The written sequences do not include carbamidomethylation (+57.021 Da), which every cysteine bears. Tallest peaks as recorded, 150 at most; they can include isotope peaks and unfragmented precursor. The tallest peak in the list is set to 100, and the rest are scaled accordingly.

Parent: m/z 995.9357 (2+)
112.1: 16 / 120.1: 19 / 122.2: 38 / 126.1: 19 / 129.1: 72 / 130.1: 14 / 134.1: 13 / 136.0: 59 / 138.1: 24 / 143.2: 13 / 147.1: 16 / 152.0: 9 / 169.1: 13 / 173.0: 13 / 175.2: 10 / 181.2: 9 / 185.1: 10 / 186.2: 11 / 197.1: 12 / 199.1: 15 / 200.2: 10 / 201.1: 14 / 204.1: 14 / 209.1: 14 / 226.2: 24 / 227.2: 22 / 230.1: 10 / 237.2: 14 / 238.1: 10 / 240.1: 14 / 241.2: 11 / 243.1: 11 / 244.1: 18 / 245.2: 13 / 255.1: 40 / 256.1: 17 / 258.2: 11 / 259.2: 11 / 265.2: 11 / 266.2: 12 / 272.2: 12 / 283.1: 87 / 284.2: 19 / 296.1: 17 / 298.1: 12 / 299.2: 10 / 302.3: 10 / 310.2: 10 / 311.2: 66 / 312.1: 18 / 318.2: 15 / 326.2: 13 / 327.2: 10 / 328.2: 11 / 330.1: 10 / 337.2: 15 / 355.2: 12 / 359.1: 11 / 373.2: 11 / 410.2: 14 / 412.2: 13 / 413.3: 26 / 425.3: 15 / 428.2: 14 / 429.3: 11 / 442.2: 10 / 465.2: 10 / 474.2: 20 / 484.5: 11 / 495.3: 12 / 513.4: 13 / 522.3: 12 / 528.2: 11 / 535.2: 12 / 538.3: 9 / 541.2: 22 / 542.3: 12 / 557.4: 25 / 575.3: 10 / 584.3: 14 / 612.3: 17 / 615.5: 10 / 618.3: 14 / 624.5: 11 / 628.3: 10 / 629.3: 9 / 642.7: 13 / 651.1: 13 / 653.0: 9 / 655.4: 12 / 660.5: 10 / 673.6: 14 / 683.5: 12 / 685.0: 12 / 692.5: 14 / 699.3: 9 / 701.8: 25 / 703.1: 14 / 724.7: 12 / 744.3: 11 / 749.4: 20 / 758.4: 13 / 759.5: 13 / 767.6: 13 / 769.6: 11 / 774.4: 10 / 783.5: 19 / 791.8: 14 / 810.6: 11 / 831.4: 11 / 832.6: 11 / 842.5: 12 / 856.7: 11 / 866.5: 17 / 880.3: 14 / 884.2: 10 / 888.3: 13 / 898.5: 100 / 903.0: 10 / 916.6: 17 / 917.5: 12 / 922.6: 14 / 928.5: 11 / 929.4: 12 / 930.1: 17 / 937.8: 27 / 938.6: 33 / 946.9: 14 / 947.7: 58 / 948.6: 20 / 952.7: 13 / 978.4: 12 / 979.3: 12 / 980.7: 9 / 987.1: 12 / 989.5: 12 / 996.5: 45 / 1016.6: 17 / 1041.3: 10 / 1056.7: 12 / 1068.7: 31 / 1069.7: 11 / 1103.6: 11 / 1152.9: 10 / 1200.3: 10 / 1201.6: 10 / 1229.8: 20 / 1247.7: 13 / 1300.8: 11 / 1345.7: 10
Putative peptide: FYYTAGSSS[Phospho]PTHAKSAHV
Estimated confidence: 50%
Runners-up: FYYTAGS[Phospho]SSPTHAKSAHV (confidence 20%); FYYTAGSS[Phospho]SPTHAKSAHV (confidence 20%)
The fragments leave the site open.
Species: Homo sapiens
Labelled peaks under the best match: 255.1 = y2 | 326.2 = y3 | 413.3 = y4 | 541.2 = y5 | 612.3 = y6 | 749.4 = y7 | 1201.6 = y11 | 1345.7 = y13 | 311.2 = b2 | 474.2 = b3 | 575.3 = b4 | 237.2 = y2-H2O | 1103.6 = y11-H3PO4 | 1247.7 = y13-H3PO4 | 628.3 = b5-H2O | 283.1 = a2 | 618.3 = a5 | 987.1 = p-H2O²⁺ | 136.0 = immonium Y

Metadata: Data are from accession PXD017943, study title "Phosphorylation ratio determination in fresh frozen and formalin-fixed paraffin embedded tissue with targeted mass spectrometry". Organism: Homo sapiens. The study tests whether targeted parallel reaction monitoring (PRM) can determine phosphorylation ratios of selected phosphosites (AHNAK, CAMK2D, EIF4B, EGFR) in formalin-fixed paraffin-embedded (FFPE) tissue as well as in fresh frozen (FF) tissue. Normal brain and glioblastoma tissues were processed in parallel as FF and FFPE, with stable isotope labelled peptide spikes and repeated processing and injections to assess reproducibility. Sample conditions: material: formalin-fixed paraffin-embedded brain tissue; clinical group: normal brain. The measurements were made on Orbitrap Fusion Lumos. Expect fragment mass errors of up to 0.5 m/z.